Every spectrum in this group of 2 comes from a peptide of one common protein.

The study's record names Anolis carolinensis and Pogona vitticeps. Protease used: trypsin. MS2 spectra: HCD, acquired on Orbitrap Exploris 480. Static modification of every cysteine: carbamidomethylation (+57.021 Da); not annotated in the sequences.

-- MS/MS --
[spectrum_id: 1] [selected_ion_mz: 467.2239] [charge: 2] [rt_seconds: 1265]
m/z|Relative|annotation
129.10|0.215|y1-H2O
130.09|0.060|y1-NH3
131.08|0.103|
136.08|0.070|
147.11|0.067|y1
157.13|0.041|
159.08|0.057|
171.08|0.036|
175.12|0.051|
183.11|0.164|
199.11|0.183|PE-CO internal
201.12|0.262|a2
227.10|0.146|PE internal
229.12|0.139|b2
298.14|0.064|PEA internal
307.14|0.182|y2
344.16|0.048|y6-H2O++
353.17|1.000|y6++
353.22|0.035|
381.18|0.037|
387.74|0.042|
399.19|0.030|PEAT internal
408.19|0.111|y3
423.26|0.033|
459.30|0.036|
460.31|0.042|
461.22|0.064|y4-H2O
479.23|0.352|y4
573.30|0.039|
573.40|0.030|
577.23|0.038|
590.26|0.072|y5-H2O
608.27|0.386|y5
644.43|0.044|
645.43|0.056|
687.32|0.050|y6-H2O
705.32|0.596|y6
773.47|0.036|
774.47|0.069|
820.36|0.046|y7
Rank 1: LDPEATCK (99%)

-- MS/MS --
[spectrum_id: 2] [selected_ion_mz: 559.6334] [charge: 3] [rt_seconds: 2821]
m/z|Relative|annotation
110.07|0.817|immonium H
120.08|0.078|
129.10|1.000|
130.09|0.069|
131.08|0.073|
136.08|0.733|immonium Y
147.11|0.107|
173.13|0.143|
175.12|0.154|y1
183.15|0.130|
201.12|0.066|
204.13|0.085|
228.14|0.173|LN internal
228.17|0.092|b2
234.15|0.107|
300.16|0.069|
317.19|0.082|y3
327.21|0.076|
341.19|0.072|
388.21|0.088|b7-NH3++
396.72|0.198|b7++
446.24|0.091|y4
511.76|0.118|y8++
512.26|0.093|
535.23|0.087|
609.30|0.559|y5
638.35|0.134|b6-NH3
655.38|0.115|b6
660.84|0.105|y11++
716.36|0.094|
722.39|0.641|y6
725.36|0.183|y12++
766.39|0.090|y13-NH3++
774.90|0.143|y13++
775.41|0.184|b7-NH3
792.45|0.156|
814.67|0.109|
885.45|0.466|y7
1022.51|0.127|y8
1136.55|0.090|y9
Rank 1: KVEALNHYIYEAAR (99%)

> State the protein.
Alpha-fetoprotein-like (LOC110089939, A0A6J0VBV3, Pogona vitticeps).

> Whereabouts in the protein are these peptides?
LDPEATCK (145-152), KVEALNHYIYEAAR (158-171).

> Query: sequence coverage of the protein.
Of 612 residues, they cover 22 (4%).